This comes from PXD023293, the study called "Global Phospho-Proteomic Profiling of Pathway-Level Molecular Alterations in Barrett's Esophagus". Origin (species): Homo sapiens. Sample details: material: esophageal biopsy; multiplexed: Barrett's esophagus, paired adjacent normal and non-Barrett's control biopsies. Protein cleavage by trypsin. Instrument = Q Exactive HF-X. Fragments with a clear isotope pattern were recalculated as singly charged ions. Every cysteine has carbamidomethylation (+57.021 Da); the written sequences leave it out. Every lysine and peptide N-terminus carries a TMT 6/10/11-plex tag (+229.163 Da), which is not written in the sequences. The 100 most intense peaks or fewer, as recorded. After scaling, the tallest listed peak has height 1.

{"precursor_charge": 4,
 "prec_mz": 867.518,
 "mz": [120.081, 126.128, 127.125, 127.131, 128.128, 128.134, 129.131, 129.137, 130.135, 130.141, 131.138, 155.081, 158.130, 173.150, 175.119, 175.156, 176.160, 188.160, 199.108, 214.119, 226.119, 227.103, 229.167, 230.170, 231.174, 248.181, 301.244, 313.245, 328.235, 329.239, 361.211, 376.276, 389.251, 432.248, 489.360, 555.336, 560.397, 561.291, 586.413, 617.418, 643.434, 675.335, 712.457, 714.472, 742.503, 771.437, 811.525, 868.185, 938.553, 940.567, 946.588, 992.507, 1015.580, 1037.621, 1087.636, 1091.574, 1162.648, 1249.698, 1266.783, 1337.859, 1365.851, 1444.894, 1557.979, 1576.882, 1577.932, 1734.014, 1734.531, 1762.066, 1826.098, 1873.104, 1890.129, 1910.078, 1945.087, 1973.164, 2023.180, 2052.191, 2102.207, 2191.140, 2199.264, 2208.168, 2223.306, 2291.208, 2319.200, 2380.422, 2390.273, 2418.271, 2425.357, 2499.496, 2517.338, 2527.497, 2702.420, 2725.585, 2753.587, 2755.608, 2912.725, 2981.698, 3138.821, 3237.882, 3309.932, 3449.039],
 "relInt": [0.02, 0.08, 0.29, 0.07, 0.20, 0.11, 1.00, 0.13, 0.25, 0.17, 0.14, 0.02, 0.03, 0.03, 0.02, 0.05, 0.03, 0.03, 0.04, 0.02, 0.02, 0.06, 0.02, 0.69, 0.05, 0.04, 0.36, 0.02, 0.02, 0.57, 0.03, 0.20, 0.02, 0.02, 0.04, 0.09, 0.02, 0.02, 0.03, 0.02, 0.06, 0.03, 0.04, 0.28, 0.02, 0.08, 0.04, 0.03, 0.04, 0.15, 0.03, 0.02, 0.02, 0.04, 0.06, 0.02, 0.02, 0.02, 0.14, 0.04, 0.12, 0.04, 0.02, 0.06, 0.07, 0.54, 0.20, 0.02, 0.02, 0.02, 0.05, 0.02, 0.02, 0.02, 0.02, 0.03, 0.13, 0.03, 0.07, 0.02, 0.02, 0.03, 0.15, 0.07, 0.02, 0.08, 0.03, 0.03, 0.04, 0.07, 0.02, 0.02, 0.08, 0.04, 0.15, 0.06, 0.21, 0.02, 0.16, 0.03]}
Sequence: VPEPGSIKVPDQGFIKFPEPGAIK, probability 0.99
Chemical formula: C152[13C]16H268N32[15N]4O41
Monoisotopic mass: 3466.0411 Da
Backbone bonds with an ion: 15 of 23
Protein: Small proline-rich protein 3 (SPRR3, Q9UBC9)
Location: 109-132
Taxon: Homo sapiens
Neutral mass: 3466.043 Da
Labelled peaks:
376.276,y1
489.360,y2
560.397,y3
617.418,y4
714.472,y5
940.567,y7
1087.636,y8
1444.894,y9
1557.979,y10
1762.066,y12
1890.129,y13
2102.207,y15
2912.725,y21
3138.821,y23
329.239,b1
555.336,b3
1266.783,b8
1365.851,b9
1577.932,b11
1910.078,b14
2023.180,b15
2380.422,b16
2527.497,b17
2753.587,b19
1873.104,y13-NH3
301.244,a1
1337.859,a9
2499.496,a17
2725.585,a19
155.081,PG internal
199.108,PE-CO internal
226.119,PGA internal
227.103,PE internal
712.457,PGSIK internal
811.525,PGSIKV internal
120.081,imm F
230.170,tag ion
126.128,tag reporter
127.125,tag reporter
127.131,tag reporter
128.128,tag reporter
128.134,tag reporter
129.131,tag reporter
129.137,tag reporter
130.135,tag reporter
130.141,tag reporter
131.138,tag reporter
231.174,tag ion isotope